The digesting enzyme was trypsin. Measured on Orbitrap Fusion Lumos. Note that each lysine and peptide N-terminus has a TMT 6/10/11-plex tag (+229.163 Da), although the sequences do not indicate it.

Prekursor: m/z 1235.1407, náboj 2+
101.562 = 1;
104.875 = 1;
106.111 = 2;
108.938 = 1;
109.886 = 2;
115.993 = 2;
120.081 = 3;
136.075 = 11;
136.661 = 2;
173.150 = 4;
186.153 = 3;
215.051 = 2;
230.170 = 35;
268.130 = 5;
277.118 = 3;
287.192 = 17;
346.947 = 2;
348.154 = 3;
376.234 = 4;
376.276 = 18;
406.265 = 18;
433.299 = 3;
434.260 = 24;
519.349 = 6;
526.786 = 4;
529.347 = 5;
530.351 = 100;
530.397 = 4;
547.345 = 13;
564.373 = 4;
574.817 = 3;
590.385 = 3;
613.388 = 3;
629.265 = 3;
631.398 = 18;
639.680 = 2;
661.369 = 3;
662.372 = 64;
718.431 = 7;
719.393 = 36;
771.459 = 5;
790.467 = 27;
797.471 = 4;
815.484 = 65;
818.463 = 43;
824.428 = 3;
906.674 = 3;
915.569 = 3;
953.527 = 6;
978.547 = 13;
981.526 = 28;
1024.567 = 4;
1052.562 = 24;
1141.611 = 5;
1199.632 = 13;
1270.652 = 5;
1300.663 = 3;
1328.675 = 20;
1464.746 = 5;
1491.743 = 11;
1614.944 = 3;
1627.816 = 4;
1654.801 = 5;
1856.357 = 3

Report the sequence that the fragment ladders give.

The precursor, m/z 1235.1407 with charge state 2+, has neutral mass 2468.267 Da.

y ions, from the C-terminus, starting at water plus a proton (19.018):
y1 376.276: +357.258 = K(+229.16)
y2 433.299: +57.023 = G
y3 530.351: +97.052 = P
y4 631.398: +101.047 = T
y5 718.431: +87.033 = S
y6 815.484: +97.053 = P
y7 978.547: +163.063 = Y
y8 1141.611: +163.064 = Y
y9 1270.652: +129.041 = E
Gap between the last y ion and the whole peptide (MH+): 1198.62 = an unassigned stretch

b series read N-terminus first; origin at a proton (1.007):
b1 287.192: +286.185 = G with the terminal +229.16
b2 434.260: +147.068 = F
b3 547.345: +113.085 = L/I
b4 662.372: +115.027 = D
b5 719.393: +57.021 = G
b6 818.463: +99.070 = V
b7 981.526: +163.063 = Y
b8 1052.562: +71.036 = A
b9 1199.632: +147.070 = F
b10 1328.675: +129.043 = E
b11 1491.743: +163.068 = Y
b12 1654.801: +163.058 = Y

The peptide assignment is GFLDGVYAFEYYPSTPGK, for which the calculated mass is 2468.267 Da. The mass differences alone cannot distinguish L from I.

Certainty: almost certain
Assignments:
120.081 → Imm-F
136.075 → Imm-Y
230.170 → cleaved tag
277.118 → internal FE
287.192 → b1
348.154 → internal AFE
376.276 → y1
406.265 → a2
433.299 → y2
434.260 → b2
519.349 → a3
530.351 → y3
547.345 → b3
613.388 → y4-H2O
631.398 → y4
662.372 → b4
718.431 → y5
719.393 → b5
790.467 → a6
797.471 → y6-H2O
815.484 → y6
818.463 → b6
953.527 → a7
978.547 → y7
981.526 → b7
1024.567 → a8
1052.562 → b8
1141.611 → y8
1199.632 → b9
1270.652 → y9
1328.675 → b10
1491.743 → b11
1654.801 → b12